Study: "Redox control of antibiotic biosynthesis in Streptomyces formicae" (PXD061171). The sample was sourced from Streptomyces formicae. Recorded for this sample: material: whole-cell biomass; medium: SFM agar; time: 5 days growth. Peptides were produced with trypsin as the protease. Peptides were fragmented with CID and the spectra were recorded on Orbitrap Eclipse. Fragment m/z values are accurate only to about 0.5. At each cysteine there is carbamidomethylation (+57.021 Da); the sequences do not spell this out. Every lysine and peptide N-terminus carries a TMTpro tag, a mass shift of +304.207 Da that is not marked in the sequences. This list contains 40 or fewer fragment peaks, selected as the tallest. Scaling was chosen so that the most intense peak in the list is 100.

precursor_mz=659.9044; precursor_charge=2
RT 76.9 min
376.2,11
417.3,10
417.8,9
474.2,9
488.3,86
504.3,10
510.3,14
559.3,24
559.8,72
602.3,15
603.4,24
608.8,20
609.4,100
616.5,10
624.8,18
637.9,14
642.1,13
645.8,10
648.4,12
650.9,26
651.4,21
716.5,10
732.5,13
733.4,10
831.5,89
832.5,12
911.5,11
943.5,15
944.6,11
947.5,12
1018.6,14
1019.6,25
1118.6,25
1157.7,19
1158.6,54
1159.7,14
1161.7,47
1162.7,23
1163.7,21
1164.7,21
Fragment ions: 488.3 y(4) | 943.5 y(8) | 376.2 b(1) +A | 504.3 b(2) +Q | 831.5 b(5) +VLD | 603.4 y(5) or b(3) | 716.5 y(6) or b(4) | 650.9 precursor-H2O++ | 832.5 b(5) M+1
Peptide candidates: {"AQVLDLVTR": "99%"}
Calculated monoisotopic mass: 1317.7941 Da
Precursor error: +0.1 ppm
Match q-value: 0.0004
Protein's organism: Streptomyces formicae